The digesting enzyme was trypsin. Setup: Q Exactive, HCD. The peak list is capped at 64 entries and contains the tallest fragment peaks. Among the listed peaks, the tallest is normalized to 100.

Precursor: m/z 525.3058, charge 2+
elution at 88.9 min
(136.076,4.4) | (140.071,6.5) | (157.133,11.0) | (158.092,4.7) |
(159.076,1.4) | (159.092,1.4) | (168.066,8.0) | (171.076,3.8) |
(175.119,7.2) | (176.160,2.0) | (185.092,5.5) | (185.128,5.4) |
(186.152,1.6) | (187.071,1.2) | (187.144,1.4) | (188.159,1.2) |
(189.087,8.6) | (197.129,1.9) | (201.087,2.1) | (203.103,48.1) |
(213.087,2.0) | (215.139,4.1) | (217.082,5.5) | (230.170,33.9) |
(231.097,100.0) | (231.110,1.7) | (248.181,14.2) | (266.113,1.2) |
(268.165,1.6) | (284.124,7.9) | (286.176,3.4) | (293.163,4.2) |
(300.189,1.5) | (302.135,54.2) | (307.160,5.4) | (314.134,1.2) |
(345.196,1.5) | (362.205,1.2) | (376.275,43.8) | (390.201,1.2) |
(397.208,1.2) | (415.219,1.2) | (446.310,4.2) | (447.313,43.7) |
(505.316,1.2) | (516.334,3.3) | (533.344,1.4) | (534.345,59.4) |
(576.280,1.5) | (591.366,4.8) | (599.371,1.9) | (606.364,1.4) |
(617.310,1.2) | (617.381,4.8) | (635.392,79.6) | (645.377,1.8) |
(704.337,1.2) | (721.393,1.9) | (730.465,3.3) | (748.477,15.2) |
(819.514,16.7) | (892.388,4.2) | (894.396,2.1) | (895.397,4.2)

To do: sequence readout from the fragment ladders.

The precursor is at m/z 525.3058, its charge is 2+, and its neutral mass is 1048.597 Da.

The y ladder begins at 19.018 (water plus a proton) and is read from the C-terminus:
y1 376.275: +357.257 = K(+229.16)
y2 447.313: +71.038 = A
y3 534.345: +87.032 = S
y4 635.392: +101.047 = T
y5 748.477: +113.085 = L/I
y6 819.514: +71.037 = A
From the last y ion to the whole peptide (MH+): 230.09 = a gap that may be E + T, or M + V (this step gives no order)

b-ion series, N-terminus onward, starting at 1.007 (a proton):
b2 231.097: +230.090 = a gap that may be E + T, or M + V (this step gives no order)
b3 302.135: +71.038 = A
b4 415.219: +113.084 = L/I

Result: <230.090>ALTSAK(tmt), incomplete where a mass is shown. I and L are not distinguished.

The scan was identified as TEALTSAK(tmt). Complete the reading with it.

230.090 Da is TE, whose residues add up to 230.090.
The peptide's calculated mass is 1048.597 Da.

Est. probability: 0.99
Peak annotations: b2 (231.097); y4 (635.392); y3 (534.345); b3 (302.135); a2 (203.103); y1 (376.275); y2 (447.313); tag ion (230.170); y6 (819.514); y5 (748.477); internal-AL-CO (157.133); internal-TS (189.087); b3-H2O (284.124); internal-AL (185.128); y4-H2O (617.381); internal-LT (215.139); internal-TS-H2O (171.076); internal-ALT (286.176); y5-H2O (730.465); y3-H2O (516.334); internal-EA (201.087); b2-H2O (213.087); internal-LT-H2O (197.129); internal-ALT-H2O (268.165); internal-LT-CO (187.144); internal-SA (159.076); b4 (415.219); b4-H2O (397.208)